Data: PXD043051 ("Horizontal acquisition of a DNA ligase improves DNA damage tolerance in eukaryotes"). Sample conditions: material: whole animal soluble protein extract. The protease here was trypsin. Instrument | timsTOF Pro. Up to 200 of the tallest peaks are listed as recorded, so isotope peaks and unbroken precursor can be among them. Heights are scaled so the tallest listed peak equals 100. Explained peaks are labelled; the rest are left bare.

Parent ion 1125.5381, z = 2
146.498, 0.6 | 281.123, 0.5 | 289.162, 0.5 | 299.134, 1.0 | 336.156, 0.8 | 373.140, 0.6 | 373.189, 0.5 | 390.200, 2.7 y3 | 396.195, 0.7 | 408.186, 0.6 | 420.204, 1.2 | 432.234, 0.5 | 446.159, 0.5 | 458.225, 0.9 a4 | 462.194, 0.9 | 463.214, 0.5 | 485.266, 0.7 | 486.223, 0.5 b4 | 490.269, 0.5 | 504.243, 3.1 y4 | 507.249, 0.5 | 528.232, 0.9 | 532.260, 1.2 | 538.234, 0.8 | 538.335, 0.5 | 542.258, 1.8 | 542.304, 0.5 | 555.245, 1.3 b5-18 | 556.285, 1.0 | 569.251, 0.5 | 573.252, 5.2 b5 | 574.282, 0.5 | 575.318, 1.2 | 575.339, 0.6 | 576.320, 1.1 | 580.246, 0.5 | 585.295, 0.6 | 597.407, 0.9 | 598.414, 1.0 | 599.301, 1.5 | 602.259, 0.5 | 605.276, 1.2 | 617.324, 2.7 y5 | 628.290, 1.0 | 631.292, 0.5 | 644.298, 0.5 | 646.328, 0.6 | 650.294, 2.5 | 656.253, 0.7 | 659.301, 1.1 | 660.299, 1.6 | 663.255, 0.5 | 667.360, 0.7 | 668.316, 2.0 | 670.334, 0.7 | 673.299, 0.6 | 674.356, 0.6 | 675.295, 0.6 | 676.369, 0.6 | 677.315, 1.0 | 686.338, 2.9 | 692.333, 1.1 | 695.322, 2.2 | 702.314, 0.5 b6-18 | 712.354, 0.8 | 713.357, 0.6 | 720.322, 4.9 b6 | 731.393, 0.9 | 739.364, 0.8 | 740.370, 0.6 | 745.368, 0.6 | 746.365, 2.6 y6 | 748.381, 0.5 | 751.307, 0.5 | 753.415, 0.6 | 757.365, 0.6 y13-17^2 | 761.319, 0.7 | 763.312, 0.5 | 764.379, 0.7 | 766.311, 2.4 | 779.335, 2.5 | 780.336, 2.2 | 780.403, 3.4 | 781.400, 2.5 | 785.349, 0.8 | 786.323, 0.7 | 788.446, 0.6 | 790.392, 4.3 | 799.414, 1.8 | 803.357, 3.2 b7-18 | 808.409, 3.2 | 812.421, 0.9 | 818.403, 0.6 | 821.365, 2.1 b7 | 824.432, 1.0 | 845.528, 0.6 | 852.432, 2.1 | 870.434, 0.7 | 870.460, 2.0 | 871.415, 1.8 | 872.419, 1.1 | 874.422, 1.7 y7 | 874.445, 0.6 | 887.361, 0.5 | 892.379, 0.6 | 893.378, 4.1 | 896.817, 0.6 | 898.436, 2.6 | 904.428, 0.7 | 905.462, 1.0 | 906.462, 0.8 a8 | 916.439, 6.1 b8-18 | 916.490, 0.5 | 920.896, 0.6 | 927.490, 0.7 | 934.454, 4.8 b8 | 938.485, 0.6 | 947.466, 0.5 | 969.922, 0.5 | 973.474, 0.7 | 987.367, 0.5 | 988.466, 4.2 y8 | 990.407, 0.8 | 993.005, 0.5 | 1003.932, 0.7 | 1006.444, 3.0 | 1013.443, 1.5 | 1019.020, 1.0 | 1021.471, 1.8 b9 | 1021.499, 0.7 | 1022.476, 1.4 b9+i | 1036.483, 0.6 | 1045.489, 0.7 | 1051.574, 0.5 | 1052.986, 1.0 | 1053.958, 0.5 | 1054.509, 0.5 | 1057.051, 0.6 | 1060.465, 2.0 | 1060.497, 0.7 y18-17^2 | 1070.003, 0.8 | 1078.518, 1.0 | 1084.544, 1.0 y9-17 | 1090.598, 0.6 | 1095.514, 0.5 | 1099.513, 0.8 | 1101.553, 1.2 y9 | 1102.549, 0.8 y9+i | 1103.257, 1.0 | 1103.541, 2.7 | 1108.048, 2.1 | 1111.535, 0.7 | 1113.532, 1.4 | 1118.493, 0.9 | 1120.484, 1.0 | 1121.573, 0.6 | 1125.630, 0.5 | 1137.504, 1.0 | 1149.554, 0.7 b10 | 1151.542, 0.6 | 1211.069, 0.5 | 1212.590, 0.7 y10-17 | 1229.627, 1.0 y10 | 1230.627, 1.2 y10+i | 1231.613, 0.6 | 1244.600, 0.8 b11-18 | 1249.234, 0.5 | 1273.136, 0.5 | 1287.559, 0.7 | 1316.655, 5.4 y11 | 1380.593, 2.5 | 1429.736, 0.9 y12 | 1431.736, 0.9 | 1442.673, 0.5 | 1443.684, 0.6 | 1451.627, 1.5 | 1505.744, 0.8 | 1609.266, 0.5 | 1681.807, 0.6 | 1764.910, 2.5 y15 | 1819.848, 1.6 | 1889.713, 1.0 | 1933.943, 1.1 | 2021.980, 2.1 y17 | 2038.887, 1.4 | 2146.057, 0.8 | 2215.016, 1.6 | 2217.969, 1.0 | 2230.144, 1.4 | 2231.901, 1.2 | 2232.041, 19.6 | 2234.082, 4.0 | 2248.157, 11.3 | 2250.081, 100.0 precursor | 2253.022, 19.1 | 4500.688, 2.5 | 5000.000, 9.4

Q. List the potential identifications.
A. LDEQSFTISQLNQELNDQK, probability 90%

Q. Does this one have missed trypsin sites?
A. There are none.

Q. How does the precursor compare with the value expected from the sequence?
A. The m/z calculates to 1125.5479, so the error is -8.7 ppm.

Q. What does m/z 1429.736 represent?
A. Ion: y12. m/z: 1429.736. Corresponds to the last 12 residues (ISQLNQELNDQK), charge 1+.

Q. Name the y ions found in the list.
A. y3, y4, y5, y6, y7, y8, y9, y10, y11, y12, y15 and y17.